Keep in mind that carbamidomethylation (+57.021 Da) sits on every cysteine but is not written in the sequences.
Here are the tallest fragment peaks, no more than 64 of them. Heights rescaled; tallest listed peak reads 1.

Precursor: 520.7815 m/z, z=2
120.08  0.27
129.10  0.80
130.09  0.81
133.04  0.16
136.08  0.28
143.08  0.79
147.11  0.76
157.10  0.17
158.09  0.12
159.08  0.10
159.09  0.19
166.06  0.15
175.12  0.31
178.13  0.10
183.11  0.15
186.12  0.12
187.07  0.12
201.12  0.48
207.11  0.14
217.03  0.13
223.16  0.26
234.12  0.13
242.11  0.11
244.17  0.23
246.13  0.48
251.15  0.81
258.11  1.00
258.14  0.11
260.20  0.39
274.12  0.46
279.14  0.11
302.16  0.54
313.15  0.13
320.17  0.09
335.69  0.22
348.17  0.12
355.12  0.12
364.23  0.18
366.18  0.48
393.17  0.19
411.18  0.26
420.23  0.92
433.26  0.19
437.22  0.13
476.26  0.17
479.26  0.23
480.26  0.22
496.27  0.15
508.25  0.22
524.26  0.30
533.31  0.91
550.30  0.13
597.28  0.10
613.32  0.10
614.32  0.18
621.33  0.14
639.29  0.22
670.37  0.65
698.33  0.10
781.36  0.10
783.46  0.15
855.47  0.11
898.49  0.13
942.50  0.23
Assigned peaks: 147.11 is y1 | 260.20 is y2 | 420.23 is y3 | 533.31 is y4 | 670.37 is y5 | 335.69 is y5²⁺ | 783.46 is y6 | 898.49 is y7 | 143.08 is b2 | 258.11 is b3 | 508.25 is b5 | 621.33 is b6 | 781.36 is b7 | 129.10 is y1-H2O | 130.09 is y1-NH3 | 476.26 is y8-H2O²⁺ | 302.16 is b6-H2O²⁺ | 480.26 is a5 | 159.08 is int. AD-CO | 187.07 is int. AD | 223.16 is int. IH-CO | 246.13 is int. LC-CO | 251.15 is int. IH | 274.12 is int. LC | 364.23 is int. IHL | 366.18 is int. DIH | 411.18 is int. HLC | 437.22 is int. ADIH | 479.26 is int. DIHL | 524.26 is int. IHLC | 133.04 is imm. C(cam)
Candidate sequences:
* AADIHLCIK (confidence 0.99)
Mods: only the fixed ones
Chemical formula: C45H77N13O13S
Calculated mass: 1039.5485 Da
Precursor mass error: -0.0 ppm
Explained intensity: 70%
Bond coverage: 7 of 8
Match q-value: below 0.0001
From protein: Arabinose 5-phosphate isomerase (kdsD, B4EXK3)
Species: Proteus mirabilis
Precursor neutral mass: 1039.548 Da
Residues the ladder does not order: none

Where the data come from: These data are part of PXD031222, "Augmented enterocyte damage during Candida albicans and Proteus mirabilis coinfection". Organisms in this study: Candida albicans and Proteus mirabilis HI4320. Sample conditions: strain: HI4320; medium: KBM cell culture medium; treatment: none (unconditioned medium); time: 5 h. Digestion: trypsin. Note that the instrument was Q Exactive HF.